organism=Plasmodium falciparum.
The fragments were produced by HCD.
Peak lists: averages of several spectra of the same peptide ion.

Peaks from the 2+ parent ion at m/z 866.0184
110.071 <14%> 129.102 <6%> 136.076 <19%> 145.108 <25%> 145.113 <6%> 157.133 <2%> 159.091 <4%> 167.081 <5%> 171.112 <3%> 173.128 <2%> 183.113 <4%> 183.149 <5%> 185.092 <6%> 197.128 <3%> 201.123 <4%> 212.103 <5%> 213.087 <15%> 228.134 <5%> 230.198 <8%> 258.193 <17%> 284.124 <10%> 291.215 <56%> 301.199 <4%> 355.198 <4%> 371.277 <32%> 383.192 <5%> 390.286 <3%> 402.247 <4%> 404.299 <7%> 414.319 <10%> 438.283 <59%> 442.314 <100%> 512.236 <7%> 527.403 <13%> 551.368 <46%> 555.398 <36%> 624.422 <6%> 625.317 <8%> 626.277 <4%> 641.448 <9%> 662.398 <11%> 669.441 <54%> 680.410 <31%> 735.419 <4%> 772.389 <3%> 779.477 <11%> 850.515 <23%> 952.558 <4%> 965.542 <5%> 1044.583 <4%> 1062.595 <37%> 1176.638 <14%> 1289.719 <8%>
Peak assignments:
ion	m/z
y1	291.22
y2	438.28
y3	551.37
y4	680.41
y5	779.48
y6	850.52
y7	965.54
y8	1062.60
y9	1176.64
y10	1289.72
b1	258.19
b2	371.28
b3	442.31
b4	555.40
b5	669.44
b8	952.56
y4-H2O	662.40
y8-H2O	1044.58
a1	230.20
a3	414.32
a4	527.40
a5	641.45
int AV	171.11
int PD-CO	185.09
int NP	212.10
int PD	213.09
int LN	228.13
int PDA	284.12
int PDAV	383.19
int PDAVE	512.24
int PDAVEL	625.32
tag ion	145.11
Interpretation: [iTRAQ4plex]-LLALNPDAVELFK[iTRAQ4plex], 0.99
Share of listed intensity explained: 86%
Backbone bonds with an ion: 12 of 12
Order not fixed by the main ion series: none